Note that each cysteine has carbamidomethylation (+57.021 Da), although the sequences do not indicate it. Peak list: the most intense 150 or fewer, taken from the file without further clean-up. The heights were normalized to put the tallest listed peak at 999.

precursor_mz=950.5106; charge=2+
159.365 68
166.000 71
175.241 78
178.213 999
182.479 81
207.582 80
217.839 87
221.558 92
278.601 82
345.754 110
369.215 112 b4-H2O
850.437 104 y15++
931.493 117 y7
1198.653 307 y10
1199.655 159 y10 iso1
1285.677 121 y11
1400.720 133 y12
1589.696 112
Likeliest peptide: SISVIDSPGILSGEK[GG]QR, probable
Modifications: a diglycine remnant of ubiquitin on K15 | Molecular formula: C80H138N24O29 | Theoretical neutral mass: 1899.0062 Da | Precursor mass error: +0.3 ppm | Intensity explained: 36% | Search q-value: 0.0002 | From protein: EH domain-containing protein 4 (EHD4, Q9H223) | Location: 151-167 | Species: Homo sapiens | Order taken from the database: S1-I2, S3-I5, P8-I10, L11-R17

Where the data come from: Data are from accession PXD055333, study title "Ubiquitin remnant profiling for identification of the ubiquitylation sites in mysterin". The sample material stems from Homo sapiens. Conditions of this sample: strain: HEK293T; material: cells; genotype: mysterin ATPase mutant (K2426A/K2775A) overexpression; extract: K-ε-GG ubiquitin remnant peptide enrichment. Peptides were generated by digestion with trypsin. Fragmentation by HCD; spectra measured on Orbitrap Fusion Lumos.